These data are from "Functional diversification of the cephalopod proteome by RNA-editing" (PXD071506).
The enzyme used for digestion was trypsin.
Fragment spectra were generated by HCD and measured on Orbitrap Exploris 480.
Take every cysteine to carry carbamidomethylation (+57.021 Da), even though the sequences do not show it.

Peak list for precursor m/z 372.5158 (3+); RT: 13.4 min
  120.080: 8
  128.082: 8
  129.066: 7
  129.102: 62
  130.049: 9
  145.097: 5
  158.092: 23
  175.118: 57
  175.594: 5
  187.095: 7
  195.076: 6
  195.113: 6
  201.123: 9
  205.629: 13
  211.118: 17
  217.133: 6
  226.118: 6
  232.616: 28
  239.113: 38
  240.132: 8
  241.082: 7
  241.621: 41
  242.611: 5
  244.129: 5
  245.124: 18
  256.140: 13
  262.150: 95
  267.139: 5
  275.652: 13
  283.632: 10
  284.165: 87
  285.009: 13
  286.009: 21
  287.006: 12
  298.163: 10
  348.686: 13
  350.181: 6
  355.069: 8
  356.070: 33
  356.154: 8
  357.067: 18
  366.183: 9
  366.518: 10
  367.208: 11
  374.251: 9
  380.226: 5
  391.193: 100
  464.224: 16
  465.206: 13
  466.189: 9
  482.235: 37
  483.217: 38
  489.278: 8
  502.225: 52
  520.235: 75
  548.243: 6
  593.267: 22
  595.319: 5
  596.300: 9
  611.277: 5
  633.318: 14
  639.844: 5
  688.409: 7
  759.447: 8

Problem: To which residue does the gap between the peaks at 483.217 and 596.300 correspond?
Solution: The gap comes to 113.083. The residue that fits is leucine or isoleucine (L/I), residue mass 113.084.

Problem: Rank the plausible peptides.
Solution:
1) [-17.0265]-QQKDLEESR: secure

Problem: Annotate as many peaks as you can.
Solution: y3 = 391.193; y2 = 262.150; y4 = 520.235; y1 = 175.118; y4-H2O = 502.225; b4 = 483.217; y1-NH3 = 158.092; y2-NH3 = 245.124; y5 = 633.318; b4-H2O = 465.206; b5 = 596.300; b4-NH3 = 466.189; y3-H2O(2+) = 187.095; b3-H2O = 350.181; int(KD) = 244.129; b3-H2O(2+) = 175.594

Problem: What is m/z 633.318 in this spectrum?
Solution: Ion y5 is the peak at m/z 633.318: the last 5 residues (LEESR), charge 1+.

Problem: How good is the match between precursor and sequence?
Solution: The deviation from the calculated m/z of 372.5158 is +0.1 ppm.

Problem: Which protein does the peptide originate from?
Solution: 60 kDa neurofilament protein (Q01240, Doryteuthis pealeii), residues 181 to 189 (other genes whose proteins hold it: 2).

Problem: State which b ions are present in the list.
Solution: b4 and b5.